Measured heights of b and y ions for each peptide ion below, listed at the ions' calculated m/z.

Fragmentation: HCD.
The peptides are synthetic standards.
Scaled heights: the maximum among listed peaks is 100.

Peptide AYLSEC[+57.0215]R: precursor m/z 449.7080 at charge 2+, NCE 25
175.119 2 y1
235.108 51 b2
332.658 11 y5^2
335.150 8 y2
348.192 5 b3
414.189 5 y6^2
464.192 10 y3
551.224 74 y4
664.308 100 y5
827.372 3 y6

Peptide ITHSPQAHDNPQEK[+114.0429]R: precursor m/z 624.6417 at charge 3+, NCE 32
175.119 11 y1
215.139 12 b2
352.198 13 b3
386.209 23 y5^2
417.257 24 y2
569.273 11 y8^2
604.792 15 y9^2
717.348 100 y11^2
760.864 88 y12^2
771.411 61 y5
829.393 53 y13^2
885.454 41 y6
1000.481 38 y7
1137.540 15 y8
1208.577 11 y9

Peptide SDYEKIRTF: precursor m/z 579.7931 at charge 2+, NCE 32
166.086 5 y1
203.066 24 b2
267.134 7 y2
332.711 8 y5^2
366.130 23 b3
397.232 7 y6^2
423.235 39 y3
446.730 14 b7^2
478.764 81 y7^2
495.172 11 b4
497.254 12 b8^2
536.319 64 y4
623.267 2 b5
664.414 100 y5
736.351 8 b6
793.457 81 y6
892.452 3 b7
956.520 42 y7
1071.547 2 y8

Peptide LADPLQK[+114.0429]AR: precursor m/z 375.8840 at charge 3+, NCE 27
175.119 11 y1
185.128 17 b2
246.156 26 y2
300.155 22 b3
308.680 1 y4^2
365.222 4 y5^2
397.208 21 b4
413.748 100 y6^2
471.262 12 y7^2
488.294 60 y3
510.292 7 b5
616.353 79 y4
638.351 1 b6
729.437 21 y5
826.489 11 y6

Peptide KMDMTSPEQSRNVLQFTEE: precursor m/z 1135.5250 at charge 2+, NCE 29
277.103 8 y2
375.170 25 b3
378.151 8 y3
506.210 17 b4
525.219 17 y4
607.258 8 b5
653.278 17 y5
694.290 33 b6
752.848 17 b13^2
766.362 8 y6
809.390 17 b14^2
873.419 100 b15^2
946.953 75 b16^2
997.477 50 b17^2
1061.998 58 b18^2
1071.478 17 y18^2
1222.606 17 y10
1576.760 8 y13

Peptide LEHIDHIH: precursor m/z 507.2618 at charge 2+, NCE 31
156.077 100 y1
243.134 4 b2
247.142 2 b4^2
269.161 7 y2
380.193 15 b3
386.198 43 y6^2
406.220 6 y3
450.720 8 y7^2
493.277 2 b4
521.247 10 y4
608.304 5 b5
634.331 11 y5
745.363 14 b6
771.390 13 y6
858.447 10 b7

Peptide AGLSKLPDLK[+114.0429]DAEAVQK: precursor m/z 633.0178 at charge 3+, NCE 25
129.066 7 b2
147.113 12 y1
242.150 10 b3
275.171 15 y2
329.182 8 b4
374.240 6 y3
391.724 2 b8^2
445.277 12 y4
457.277 10 b5
501.764 28 y8^2
558.306 33 y9^2
569.335 22 b10^2
570.361 39 b6
574.320 19 y5
615.820 3 y10^2
626.848 11 b11^2
645.357 34 y6
662.367 5 b12^2
664.346 39 y11^2
667.414 2 b7
720.888 19 y12^2
726.888 5 b13^2
760.384 100 y7
762.407 13 b14^2
782.441 31 b8
784.936 20 y13^2
811.941 8 b15^2
828.452 68 y14^2
875.970 9 b16^2
884.994 18 y15^2
895.525 24 b9
913.505 21 y16^2
1002.521 10 y8
1115.605 2 y9
1327.685 7 y11